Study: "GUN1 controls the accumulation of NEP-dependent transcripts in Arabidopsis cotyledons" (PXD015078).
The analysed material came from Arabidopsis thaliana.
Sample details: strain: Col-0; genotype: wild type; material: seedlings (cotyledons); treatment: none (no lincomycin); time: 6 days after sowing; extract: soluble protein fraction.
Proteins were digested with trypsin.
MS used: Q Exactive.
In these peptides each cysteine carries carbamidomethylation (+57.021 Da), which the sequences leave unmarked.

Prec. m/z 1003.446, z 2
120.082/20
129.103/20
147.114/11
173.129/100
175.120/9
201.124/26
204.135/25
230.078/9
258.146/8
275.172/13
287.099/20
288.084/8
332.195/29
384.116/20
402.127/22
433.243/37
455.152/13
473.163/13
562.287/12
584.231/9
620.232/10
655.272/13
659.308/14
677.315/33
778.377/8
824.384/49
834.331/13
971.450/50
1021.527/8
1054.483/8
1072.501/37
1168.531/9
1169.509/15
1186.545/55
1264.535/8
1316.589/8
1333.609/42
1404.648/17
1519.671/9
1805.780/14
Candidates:
- TVGGGDDAFNTFFS(+27.99)ETGAGK 0.90
PTMs: formylation on S14; Formula: C87H124N22O33; Calculated mass: 2004.8701 Da; Matched intensity: 85%; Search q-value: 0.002; Order taken from the database: T1-V2, G4-D6
Assignments:
| m/z | ion |
|---|---|
| 147.114 | y1 |
| 204.135 | y2 |
| 275.172 | y3 |
| 332.195 | y4 |
| 433.243 | y5 |
| 562.287 | y6 |
| 677.315 | y7 |
| 824.384 | y8 |
| 971.450 | y9 |
| 1072.501 | y10 |
| 1186.545 | y11 |
| 1333.609 | y12 |
| 1404.648 | y13 |
| 1519.671 | y14 |
| 1805.780 | y18 |
| 201.124 | b2 |
| 258.146 | b3 |
| 129.103 | y1-H2O |
| 659.308 | y7-H2O |
| 1054.483 | y10-H2O |
| 1168.531 | y11-H2O |
| 1169.509 | y11-NH3 |
| 1316.589 | y12-NH3 |
| 584.231 | b7-H2O |
| 655.272 | b8-H2O |
| 173.129 | a2 |
| 230.078 | GGD internal |
| 287.099 | GGGD internal |
| 288.084 | GDD internal |
| 120.082 | Imm-F |